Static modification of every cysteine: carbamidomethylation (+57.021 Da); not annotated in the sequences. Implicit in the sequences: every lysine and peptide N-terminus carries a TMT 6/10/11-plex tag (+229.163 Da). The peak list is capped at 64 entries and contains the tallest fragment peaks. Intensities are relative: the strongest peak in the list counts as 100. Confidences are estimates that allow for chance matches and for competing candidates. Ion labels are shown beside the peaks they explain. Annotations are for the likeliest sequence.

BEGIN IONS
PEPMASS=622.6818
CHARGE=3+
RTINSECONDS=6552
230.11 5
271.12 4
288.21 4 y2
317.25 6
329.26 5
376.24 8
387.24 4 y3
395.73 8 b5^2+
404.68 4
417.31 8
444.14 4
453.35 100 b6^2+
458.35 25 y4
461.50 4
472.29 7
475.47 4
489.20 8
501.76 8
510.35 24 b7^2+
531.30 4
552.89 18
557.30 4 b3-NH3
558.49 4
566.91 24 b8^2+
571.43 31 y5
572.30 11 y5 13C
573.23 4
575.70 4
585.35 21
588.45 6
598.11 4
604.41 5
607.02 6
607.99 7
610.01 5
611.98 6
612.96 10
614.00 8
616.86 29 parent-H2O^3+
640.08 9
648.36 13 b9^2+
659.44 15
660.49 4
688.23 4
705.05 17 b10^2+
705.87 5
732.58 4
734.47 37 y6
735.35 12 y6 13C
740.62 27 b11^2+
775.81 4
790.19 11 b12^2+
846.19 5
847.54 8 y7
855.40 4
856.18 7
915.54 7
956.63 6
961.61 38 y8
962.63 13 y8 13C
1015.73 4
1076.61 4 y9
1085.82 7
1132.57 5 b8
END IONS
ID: RTSSEDNLYLAVLR - very high, 99%
Calculated monoisotopic mass: 1865.0210 Da; Error: +1.4 ppm; Share of listed intensity explained: 63%; Bonds covered: 8 of 13; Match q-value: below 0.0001; From protein: Isoform 4 of Plectin (PLEC, Q15149-4); Taxon: Homo sapiens; Order taken from the database: R1-E5, L13-R14

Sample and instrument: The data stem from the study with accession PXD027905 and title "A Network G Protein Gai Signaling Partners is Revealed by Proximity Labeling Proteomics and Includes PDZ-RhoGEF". In terms of species, the sample is from Homo sapiens. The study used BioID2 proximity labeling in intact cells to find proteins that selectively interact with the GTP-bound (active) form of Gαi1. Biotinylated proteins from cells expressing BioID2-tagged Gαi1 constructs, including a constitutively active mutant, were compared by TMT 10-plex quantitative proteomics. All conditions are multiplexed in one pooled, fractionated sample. Proteolysis: trypsin. The mass spectrometer used was Orbitrap Fusion, with CID as the fragmentation method. Fragment m/z values are accurate only to about 0.5.